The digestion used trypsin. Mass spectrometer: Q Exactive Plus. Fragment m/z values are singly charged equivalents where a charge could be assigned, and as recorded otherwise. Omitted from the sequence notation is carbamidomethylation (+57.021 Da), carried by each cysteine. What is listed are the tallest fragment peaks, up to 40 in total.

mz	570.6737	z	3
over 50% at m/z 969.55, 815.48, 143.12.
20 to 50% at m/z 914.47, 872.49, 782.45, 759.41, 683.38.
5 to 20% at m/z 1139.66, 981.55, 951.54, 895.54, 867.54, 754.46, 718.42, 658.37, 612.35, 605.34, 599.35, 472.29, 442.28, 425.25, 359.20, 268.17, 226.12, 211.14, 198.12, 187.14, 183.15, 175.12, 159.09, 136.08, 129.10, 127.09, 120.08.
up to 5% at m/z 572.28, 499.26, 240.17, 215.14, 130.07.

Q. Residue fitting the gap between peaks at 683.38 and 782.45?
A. The peaks are 99.07 apart, matching valine (V) with residue mass 99.07.

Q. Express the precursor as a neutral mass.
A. Multiplying (m/z − 1.00728) by 3 gives a neutral mass of 1708.999 Da.

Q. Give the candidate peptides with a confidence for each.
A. REVNLAVLPLYPGLR
Reliability: confident

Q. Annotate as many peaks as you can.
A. 175.12 y1 +R, 442.28 y4 +PGL, 605.34 y5 +Y, 718.42 y6 +L, 815.48 y7 +P, 499.26 b4, 612.35 b5 +L, 683.38 b6 +A, 782.45 b7 +V, 895.54 b8 +L, 425.25 y4-NH3, 754.46 a7, 867.54 a8, 268.17 PGL internal, 136.08 imm(Y)

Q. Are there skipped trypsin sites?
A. 1 left uncut: after R1.

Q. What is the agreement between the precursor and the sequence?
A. m/z (calc) = 570.6736; error = +0.3 ppm.

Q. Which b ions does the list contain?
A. b4, b5, b6, b7 and b8.

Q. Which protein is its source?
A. Asparaginase (ansA, A0A0C7CUN5), residues 199 to 213 (not unique: other genes encoding it, 8).